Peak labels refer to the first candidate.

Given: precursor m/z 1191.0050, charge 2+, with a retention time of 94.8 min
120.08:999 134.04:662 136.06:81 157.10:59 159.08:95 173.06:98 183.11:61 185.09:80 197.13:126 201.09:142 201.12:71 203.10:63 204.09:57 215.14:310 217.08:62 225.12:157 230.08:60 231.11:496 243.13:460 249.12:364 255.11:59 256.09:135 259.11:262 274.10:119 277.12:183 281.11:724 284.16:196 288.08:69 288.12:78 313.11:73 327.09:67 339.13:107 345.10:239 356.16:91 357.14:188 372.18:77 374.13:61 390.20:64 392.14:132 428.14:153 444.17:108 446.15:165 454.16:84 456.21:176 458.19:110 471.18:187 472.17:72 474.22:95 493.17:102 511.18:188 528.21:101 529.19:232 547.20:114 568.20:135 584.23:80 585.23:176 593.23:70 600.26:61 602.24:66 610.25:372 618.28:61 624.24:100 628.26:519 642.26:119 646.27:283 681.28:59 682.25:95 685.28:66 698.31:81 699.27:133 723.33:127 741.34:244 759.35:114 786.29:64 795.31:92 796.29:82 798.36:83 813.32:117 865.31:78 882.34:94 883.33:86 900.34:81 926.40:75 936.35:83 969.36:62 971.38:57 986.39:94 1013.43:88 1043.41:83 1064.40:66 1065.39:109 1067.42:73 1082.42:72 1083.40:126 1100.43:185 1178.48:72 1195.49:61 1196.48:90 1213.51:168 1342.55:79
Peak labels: y1 at 134.04 | y2 at 281.11 | b2 at 173.06 | b3 at 230.08 | b4 at 345.10 | b5 at 446.15 | b6 at 547.20 | b7 at 646.27 | b8 at 759.35 | y3-H2O at 392.14 | b4-H2O at 327.09 | b5-H2O at 428.14 | b6-H2O at 529.19 | b7-H2O at 628.26 | b8-H2O at 741.34 | b9-H2O at 798.36 | GDT-H2O internal at 256.09 | GDT internal at 274.10 | DGD internal at 288.08 | PSGN internal at 356.16 | EIE internal at 372.18 | SGND internal at 374.13 | IEF internal at 390.20 | PSGND internal at 471.18 | PSGNDG internal at 528.21 | imm F at 120.08
Best candidate: GDGDTTVIGGPSGNDGGNSAEIEFD
Est. probability: 90%
Close rivals: none
PTMs: none | Elemental formula: C96H145N27O44 | Monoisotopic mass: 2379.9939 Da | Intensity explained: 39% | Cleavages seen: 9 of 24 | Peptide ends: one end was not made by the enzyme | Order not fixed by the main ion series: G1-D2, G9-E23

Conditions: Digestion of the proteins employed trypsin. Mass spectrometer used: Q Exactive.